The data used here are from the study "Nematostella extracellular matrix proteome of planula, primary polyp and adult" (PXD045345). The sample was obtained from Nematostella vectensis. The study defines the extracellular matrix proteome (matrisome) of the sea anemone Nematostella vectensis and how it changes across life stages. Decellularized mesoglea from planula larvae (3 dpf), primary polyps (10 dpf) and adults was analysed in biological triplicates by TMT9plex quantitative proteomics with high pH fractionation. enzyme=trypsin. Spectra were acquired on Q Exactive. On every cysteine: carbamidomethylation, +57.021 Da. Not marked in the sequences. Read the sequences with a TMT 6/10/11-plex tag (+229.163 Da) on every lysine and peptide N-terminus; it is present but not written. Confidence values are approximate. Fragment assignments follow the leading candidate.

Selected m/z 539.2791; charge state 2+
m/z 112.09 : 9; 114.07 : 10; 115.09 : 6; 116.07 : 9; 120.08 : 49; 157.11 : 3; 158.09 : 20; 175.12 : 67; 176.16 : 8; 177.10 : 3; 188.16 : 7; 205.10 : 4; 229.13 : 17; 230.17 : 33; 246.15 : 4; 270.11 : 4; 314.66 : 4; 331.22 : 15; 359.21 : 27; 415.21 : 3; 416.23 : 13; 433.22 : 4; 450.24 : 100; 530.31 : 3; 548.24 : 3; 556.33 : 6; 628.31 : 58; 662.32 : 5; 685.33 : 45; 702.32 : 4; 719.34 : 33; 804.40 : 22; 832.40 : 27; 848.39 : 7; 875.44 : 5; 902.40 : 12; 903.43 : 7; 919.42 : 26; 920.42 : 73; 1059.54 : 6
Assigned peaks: {"y1 +R": 175.12, "y2 +A": 246.15, "y4 +GF": 450.24, "y6 +PD": 662.32, "y7 +G": 719.34, "b1 +E": 359.21, "b2 +G": 416.23, "b4 +PD": 628.31, "b5 +G": 685.33, "b6 +F": 832.40, "b7 +A": 903.43, "y1-H2O": 157.11, "y1-NH3": 158.09, "y2-NH3": 229.13, "y4-NH3": 433.22, "y5-NH3": 548.24, "y7-NH3": 702.32, "a1": 331.22, "a6": 804.40, "a7": 875.44, "internal-GF-CO": 177.10, "internal-GF": 205.10, "internal-GPD": 270.11, "imm R-NH3": 112.09, "imm F": 120.08, "tag ion": 230.17}
Shortlist:
1. EGPDGFAR: 99%
Modified residues: only the fixed ones
Chemical formula: C44[13C]4H73N12[15N]O15
Precursor error: -1.6 ppm
Matched intensity: 77%
Backbone bonds with an ion: 6 of 7
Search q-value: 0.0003
Source protein: Pyruvate carboxylase (NEMVEDRAFT_v1g159334, A7RIZ0)
Organism: Nematostella vectensis
Observed mass: 1076.544 Da